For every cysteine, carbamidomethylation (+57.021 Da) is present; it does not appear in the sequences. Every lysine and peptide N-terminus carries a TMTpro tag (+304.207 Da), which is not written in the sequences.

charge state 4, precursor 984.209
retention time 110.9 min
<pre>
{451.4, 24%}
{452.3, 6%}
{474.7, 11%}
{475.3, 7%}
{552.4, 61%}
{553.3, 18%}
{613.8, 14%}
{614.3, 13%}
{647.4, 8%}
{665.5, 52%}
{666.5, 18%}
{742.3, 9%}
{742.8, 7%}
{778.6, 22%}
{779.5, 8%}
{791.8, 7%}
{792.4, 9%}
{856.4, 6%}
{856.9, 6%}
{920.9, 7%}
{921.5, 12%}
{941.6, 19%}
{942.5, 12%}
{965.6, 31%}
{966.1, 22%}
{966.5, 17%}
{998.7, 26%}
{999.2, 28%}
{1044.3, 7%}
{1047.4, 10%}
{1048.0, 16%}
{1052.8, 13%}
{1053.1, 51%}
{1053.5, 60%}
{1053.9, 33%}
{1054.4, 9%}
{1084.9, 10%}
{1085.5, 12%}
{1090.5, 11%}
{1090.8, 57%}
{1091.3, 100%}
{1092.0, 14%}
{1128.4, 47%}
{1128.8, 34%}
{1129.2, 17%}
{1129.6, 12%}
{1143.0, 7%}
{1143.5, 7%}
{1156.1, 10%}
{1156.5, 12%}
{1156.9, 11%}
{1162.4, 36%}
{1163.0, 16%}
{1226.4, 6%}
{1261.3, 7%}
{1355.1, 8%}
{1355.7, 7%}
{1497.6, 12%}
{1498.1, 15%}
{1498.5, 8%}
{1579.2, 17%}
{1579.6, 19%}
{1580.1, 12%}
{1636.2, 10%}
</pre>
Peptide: RQDEDYDEQVEESLQDEDDNDVYILTK + a sodium ion in place of a proton (+21.982 Da) (site open)
Certainty: high
Source protein: Importin-5 (IPO5, O00410); Protein's organism: Homo sapiens
Labelled peaks: 552.4 [y2], 665.5 [y3], 451.4 [y1], 778.6 [y4], 941.6 [y5], 666.5 [y3 iso1], 553.3 [y2 iso1], 1048.0 [y15^2+], 613.8 [b7^2+], 1497.6 [b22^2+], 942.5 [y5 iso1], 1085.5 [b15^2+], 474.7 [b5^2+], 742.3 [b9^2+], 779.5 [y4 iso1], 647.4 [y3-H2O], 791.8 [b10^2+], 1355.7 [b8], 920.9 [b12^2+], 856.4 [b11^2+], 452.3 [y1 iso1]

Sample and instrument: The sample is from Homo sapiens. Experimental condition: strain: Ramos; material: cells; extract: streptavidin enrichment of probe-labelled proteins (protein-directed ABPP); method: TMT multiplex, MS3, Orbitrap; multiplexed conditions: DMSO or competitors FWG-1A, FWG-1B, FWG-2A, FWG-2B (50 µM, 3 h) followed by alkyne probes FWG-3A, FWG-3B, FWG-4A, FWG-4B (10 µM, 1 h); fraction: 03. Digested with trypsin. The technique used to fragment the peptides was CID. The fragment scans are low resolution (about ±0.5 m/z).